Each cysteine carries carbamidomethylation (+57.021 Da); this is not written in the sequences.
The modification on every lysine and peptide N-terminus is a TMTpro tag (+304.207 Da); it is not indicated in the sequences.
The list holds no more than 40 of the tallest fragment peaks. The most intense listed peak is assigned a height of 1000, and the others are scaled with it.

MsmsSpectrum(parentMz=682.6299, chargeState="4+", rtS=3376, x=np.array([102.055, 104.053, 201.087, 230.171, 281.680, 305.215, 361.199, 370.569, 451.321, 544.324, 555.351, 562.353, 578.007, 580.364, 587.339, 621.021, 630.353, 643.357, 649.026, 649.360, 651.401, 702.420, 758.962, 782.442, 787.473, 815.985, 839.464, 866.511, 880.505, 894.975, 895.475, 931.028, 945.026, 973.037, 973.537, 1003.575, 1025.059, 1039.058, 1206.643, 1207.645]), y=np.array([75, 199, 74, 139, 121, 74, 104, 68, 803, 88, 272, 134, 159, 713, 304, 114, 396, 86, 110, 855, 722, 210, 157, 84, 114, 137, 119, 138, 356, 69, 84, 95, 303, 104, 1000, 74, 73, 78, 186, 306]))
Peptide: RKTDFFIGGEEGMAEK [almost certain]
Calculated mass: 2726.4883 Da
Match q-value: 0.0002
Protein match: Nuclear migration protein nudC (Nudc, O35685)
Position in protein: 38-53
Species: Mus musculus
Residues the ladder does not order: R1-D4
What each peak is:
451.321 y1
580.364 y2
651.401 y3
782.442 y4
839.464 y5
555.351 b4^2+
370.569 b4^3+
702.420 b6^2+
758.962 b7^2+
787.473 b8^2+
815.985 b9^2+
544.324 b9^3+
880.505 b10^2+
587.339 b10^3+
945.026 b11^2+
630.353 b11^3+
973.537 b12^2+
649.360 b12^3+
1039.058 b13^2+
562.353 y2-H2O
281.680 y2-H2O^2+
201.087 int. AE
102.055 imm(E)
104.053 imm(M)
305.215 cleaved tag

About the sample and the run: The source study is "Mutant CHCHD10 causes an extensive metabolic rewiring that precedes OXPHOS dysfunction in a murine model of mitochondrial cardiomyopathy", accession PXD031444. The sample was prepared from Mus musculus. Experimental condition: material: heart. Peptides were generated by digestion with trypsin. Instrument = Orbitrap Fusion Lumos; fragmentation = HCD.